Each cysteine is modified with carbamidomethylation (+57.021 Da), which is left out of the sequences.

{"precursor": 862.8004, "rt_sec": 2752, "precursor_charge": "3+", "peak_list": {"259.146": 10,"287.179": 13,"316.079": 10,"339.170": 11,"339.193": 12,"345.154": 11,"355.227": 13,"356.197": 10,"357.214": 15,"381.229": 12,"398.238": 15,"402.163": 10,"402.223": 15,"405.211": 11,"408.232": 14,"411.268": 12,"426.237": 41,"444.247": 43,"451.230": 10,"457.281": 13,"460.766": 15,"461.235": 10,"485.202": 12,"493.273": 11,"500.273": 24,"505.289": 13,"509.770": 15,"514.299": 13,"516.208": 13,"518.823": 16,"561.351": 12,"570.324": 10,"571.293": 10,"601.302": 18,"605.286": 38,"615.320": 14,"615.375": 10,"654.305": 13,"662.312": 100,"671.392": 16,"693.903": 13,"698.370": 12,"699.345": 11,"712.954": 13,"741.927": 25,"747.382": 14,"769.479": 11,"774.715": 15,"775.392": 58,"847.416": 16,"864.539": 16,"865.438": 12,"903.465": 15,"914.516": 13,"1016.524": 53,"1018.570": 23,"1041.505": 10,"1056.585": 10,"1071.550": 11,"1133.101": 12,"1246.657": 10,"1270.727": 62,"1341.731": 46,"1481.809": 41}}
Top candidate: TLAASPLLSTAMIAASALQLGGSDAQK
P(correct): 90%
Also possible: nothing close
PTMs: none
Calculated monoisotopic mass: 2585.3735 Da
Precursor mass error: +2.3 ppm
Bond coverage: 10 of 26
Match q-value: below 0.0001
Species: Caulobacter vibrioides
Interpreted peaks: 357.214 [b4]; 402.163 [int. SDAQ]; 426.237 [b5-H2O]; 444.247 [b5]; 461.235 [y4]; 605.286 [y6]; 662.312 [y7]; 775.392 [y8]; 903.465 [y9]; 1016.524 [y10]; 1270.727 [b13]; 1341.731 [b14]; 1481.809 [b16-H2O]

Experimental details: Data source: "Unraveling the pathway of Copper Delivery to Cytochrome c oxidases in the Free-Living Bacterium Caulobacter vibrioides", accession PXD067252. The sample was obtained from Caulobacter vibrioides NA1000. Conditions of this sample: strain: NA1000; material: whole cells. Cleaved with trypsin. MS/MS acquired on timsTOF Pro.